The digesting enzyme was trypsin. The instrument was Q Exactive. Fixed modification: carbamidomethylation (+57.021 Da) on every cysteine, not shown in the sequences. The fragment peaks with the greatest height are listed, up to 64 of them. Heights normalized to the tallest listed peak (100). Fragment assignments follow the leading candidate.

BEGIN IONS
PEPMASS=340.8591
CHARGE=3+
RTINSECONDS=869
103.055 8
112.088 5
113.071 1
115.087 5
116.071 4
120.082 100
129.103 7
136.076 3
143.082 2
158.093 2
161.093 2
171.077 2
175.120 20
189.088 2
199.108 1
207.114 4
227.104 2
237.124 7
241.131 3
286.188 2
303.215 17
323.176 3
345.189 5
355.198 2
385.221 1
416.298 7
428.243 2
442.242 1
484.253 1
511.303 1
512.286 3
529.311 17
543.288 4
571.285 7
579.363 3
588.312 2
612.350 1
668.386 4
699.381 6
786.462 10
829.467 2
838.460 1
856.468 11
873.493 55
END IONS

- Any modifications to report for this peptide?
  No.

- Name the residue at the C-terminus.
  R = arginine.

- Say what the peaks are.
  175.120 = y(1) +R, 303.215 = y(2) +K, 529.311 = y(4) +PE, 786.462 = y(6) +TR, 873.493 = y(7) +S, 158.093 = y(1)-NH3, 286.188 = y(2)-NH3, 511.303 = y(4)-H2O, 512.286 = y(4)-NH3, 668.386 = y(5)-NH3, 385.221 = y(6)-NH3^2+, 856.468 = y(7)-NH3, 428.243 = y(7)-H2O^2+, 207.114 = a(2), 161.093 = ST-CO internal, 171.077 = ST-H2O internal, 189.088 = ST internal, 199.108 = PE-CO internal, 227.104 = PE internal, 345.189 = STR internal, 355.198 = PEK internal, 442.242 = STRP internal, 484.253 = TRPE internal, 112.088 = Imm-R-NH3, 120.082 = Imm-F

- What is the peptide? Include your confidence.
    FSTRPEKR - 99%

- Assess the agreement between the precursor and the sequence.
  Calculated m/z: 340.8577; error: +4.1 ppm.

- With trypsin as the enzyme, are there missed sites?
  n = 1; after K7.

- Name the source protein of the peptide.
  Threonine--tRNA ligase (thrS, A0A0B7GZ01, Treponema phagedenis), residues 362 to 369 (other genes whose proteins hold it: 1).

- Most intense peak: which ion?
  That's Imm-F at m/z 120.082, in other words the immonium ion of phenylalanine.